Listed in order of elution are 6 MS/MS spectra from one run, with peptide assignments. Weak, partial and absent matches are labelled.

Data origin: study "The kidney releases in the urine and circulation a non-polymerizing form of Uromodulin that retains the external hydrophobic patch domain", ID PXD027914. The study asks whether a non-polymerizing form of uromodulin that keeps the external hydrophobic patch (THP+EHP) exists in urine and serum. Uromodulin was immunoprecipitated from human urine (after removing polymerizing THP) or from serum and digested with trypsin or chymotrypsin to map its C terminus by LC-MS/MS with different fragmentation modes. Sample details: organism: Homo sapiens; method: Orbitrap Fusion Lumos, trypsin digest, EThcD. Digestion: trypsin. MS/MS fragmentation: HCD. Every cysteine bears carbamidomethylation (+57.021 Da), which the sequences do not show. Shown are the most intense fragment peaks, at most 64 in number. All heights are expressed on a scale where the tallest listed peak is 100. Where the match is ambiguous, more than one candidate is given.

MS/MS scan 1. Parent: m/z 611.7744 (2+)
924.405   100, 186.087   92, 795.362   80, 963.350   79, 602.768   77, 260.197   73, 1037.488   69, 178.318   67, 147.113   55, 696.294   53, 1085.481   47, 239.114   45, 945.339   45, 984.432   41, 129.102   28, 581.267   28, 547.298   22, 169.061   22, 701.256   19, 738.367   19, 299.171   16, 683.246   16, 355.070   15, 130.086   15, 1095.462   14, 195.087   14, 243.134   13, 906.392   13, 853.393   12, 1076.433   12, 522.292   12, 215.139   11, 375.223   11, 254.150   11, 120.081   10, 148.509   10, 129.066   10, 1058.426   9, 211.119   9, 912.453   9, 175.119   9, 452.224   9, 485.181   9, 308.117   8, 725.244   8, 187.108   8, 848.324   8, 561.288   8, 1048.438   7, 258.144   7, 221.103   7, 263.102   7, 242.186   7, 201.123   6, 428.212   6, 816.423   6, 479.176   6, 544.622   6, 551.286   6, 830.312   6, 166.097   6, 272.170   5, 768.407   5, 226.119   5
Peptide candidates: {"HTMDSEFDIK": 0.99}
Formula: C52H79N13O19S; Error: +0.5 ppm; Intensity explained: 47%; Precursor neutral mass: 1221.534 Da
Explained peaks:
147.113,y1
260.197,y2
375.223,y3
522.292,y4
738.367,y6
853.393,y7
984.432,y8
1085.481,y9
239.114,b2
485.181,b4
701.256,b6
848.324,b7
963.350,b8
1076.433,b9
129.102,y1-18
130.086,y1-17
242.186,y2-18
221.103,b2-18
683.246,b6-18
830.312,b7-18
945.339,b8-18
1058.426,b9-18
211.119,a2
1048.438,a9
602.768,prec-18^2+
263.102,FD internal
479.176,DSEF internal
120.081,imm. F

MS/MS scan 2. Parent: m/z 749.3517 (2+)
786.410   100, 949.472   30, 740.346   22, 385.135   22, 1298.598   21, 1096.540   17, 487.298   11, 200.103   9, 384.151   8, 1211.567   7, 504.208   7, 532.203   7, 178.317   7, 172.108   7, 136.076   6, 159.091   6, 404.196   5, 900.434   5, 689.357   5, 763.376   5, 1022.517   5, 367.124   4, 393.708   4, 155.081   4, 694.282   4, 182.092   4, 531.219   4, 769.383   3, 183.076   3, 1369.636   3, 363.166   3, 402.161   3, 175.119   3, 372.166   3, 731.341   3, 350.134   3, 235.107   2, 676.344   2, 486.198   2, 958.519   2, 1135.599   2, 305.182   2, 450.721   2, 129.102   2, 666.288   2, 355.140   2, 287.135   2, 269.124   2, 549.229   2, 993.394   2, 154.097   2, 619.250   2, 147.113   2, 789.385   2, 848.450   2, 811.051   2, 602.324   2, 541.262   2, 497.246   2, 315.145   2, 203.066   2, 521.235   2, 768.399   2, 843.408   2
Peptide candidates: {"QASDFYPSDLQAR": 0.99}
Formula: C65H96N18O23; Error: -0.5 ppm; Intensity explained: 77%; Precursor neutral mass: 1496.689 Da
Explained peaks:
175.119,y1
487.298,y4
602.324,y5
689.357,y6
786.410,y7
393.708,y7^2+
949.472,y8
1096.540,y9
1211.567,y10
1298.598,y11
1369.636,y12
200.103,b2
287.135,b3
402.161,b4
549.229,b5
768.399,y7-18
769.383,y7-17
182.092,b2-18
183.076,b2-17
269.124,b3-18
384.151,b4-18
385.135,b4-17
531.219,b5-18
532.203,b5-17
694.282,b6-18
993.394,b9-18
172.108,a2
521.235,a5
740.346,prec-18^2+
203.066,SD internal
350.134,SDF internal
541.262,PSDLQ internal
136.076,imm. Y
Likely interfering peptide: QGWQYM(ox)DDLHQNIGQYVHSGSKPCK (4+, m/z 748.84): y1 147.113, b3 372.166, y3 404.196, y6 676.344, y7 763.376, y8 900.434

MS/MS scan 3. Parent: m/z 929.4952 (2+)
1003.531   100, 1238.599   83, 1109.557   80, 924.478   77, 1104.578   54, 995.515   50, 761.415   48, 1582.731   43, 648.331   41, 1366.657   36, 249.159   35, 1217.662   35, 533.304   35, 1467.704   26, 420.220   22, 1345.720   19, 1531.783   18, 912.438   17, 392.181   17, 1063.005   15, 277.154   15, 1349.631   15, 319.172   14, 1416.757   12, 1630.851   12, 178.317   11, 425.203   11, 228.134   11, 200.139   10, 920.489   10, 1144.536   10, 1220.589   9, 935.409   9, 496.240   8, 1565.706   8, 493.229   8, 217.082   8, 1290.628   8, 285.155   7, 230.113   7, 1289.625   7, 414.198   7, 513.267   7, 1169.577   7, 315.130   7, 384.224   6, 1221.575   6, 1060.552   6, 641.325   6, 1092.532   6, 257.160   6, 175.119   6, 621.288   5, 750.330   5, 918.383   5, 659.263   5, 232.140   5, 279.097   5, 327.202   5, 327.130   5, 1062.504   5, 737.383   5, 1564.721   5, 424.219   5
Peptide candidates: {"QVVDAQLTPSANAQLFR": 0.99}
Formula: C81H132N24O26; Error: +0.7 ppm; Intensity explained: 29%; Precursor neutral mass: 1856.976 Da
Explained peaks:
175.119,y1
1003.531,y9
1104.578,y10
1217.662,y11
1345.720,y12
1416.757,y13
1531.783,y14
1630.851,y15
228.134,b2
327.202,b3
513.267,b5
641.325,b6
424.219,b4-18
425.203,b4-17
496.240,b5-17
737.383,b7-17
200.139,a2
920.489,prec-18^2+
315.130,DAQ internal
414.198,VDAQ internal
Likely interfering peptide: LYDTQENAYLDLTSGR (2+, m/z 929.94): y2 232.140, b2 277.154, y3 319.172, b3 392.181, y4 420.220, b4 493.229, y5 533.304, b5 621.288, y6 648.331, b6 750.330, y7 761.415, y8 924.478, b8 935.409, y9 995.515, y10 1109.557, y11 1238.599, y12 1366.657, y13 1467.704, y14 1582.731

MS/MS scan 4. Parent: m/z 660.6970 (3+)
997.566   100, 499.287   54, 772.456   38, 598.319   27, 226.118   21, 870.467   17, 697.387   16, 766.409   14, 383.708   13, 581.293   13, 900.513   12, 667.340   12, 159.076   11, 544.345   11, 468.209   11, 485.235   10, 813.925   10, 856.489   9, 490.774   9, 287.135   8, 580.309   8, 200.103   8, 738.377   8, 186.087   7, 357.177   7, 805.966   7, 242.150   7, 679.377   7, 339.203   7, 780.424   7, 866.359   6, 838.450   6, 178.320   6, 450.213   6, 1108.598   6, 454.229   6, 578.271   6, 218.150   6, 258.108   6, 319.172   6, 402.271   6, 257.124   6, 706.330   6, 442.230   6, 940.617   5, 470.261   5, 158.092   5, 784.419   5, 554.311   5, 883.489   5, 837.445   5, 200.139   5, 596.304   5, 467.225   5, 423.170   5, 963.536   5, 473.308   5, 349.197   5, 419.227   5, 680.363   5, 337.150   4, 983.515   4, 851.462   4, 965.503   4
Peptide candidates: {"QVEQLVSAQPQIDAAALAK": 0.99}
Formula: C86H146N24O29; Error: +0.2 ppm; Intensity explained: 73%; Precursor neutral mass: 1979.069 Da
Explained peaks:
218.150,y2
402.271,y4
473.308,y5
544.345,y6
772.456,y8
900.513,y9
997.566,y10
499.287,y10^2+
357.177,b3
485.235,b4
598.319,b5
697.387,b6
784.419,b7
983.515,b9
883.489,y9-17
490.774,y10-17^2+
1108.598,y11-17
554.311,y11-18^2+
467.225,b4-18
468.209,b4-17
580.309,b5-18
581.293,b5-17
679.377,b6-18
680.363,b6-17
766.409,b7-18
837.445,b8-18
965.503,b9-18
200.139,a2
159.076,SA internal
200.103,AQ internal
226.118,QP internal
242.150,QL internal
258.108,EQ internal
287.135,SAQ internal
339.203,PQI internal
454.229,PQID internal
470.261,VEQL internal
596.304,PQIDAA internal

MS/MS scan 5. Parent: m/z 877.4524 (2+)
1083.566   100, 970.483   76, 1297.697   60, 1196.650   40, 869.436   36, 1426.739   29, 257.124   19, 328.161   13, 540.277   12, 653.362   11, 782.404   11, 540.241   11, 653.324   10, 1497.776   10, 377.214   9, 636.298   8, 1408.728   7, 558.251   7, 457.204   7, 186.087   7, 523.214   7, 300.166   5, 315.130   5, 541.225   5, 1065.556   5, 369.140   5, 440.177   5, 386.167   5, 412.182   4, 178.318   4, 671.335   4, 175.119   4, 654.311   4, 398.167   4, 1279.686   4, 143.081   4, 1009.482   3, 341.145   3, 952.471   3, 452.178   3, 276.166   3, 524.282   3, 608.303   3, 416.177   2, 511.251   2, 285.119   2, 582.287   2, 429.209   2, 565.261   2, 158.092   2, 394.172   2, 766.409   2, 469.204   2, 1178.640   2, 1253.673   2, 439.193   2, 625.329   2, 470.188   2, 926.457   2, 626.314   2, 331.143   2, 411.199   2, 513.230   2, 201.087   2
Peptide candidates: {"AANAETILTSELYTTR": 0.99}
Formula: C75H124N20O28; Error: +0.5 ppm; Intensity explained: 88%; Precursor neutral mass: 1752.890 Da
Explained peaks:
175.119,y1
276.166,y2
377.214,y3
540.277,y4
653.362,y5
782.404,y6
869.436,y7
970.483,y8
1083.566,y9
1196.650,y10
1297.697,y11
1426.739,y12
1497.776,y13
143.081,b2
257.124,b3
328.161,b4
457.204,b5
558.251,b6
671.335,b7
158.092,y1-17
952.471,y8-18
1065.556,y9-18
1178.640,y10-18
1279.686,y11-18
1408.728,y12-18
439.193,b5-18
440.177,b5-17
540.241,b6-18
541.225,b6-17
653.324,b7-18
654.311,b7-17
766.409,b8-18
300.166,a4
429.209,a5
186.087,AN internal
201.087,AE internal
315.130,NAE internal
386.167,ANAE internal
416.177,NAET internal

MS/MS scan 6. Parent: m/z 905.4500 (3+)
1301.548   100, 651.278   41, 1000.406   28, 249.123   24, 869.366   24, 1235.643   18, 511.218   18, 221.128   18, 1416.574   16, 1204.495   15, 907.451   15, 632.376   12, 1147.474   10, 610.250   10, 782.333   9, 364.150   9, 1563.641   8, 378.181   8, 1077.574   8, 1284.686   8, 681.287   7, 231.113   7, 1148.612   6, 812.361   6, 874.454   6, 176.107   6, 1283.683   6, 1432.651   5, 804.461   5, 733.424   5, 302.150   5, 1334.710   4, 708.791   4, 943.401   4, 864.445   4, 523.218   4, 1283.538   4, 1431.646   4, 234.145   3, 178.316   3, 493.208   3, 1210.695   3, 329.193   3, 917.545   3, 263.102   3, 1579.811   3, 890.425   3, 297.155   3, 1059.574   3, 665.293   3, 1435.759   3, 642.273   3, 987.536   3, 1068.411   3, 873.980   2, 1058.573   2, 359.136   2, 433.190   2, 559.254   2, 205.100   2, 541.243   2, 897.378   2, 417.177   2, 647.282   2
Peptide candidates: {"LIGSFNHGSMANAMPQAIGAQAAFPGR": 0.60, "something unlisted": 0.40}
Precursor neutral mass: 2713.328 Da
Explained peaks:
329.193,y3
874.454,y9
987.536,y10
1058.573,y11
1283.683,y13
1431.646,b14
1059.574,y11 isotope
1284.686,y13 isotope
1432.651,b14 isotope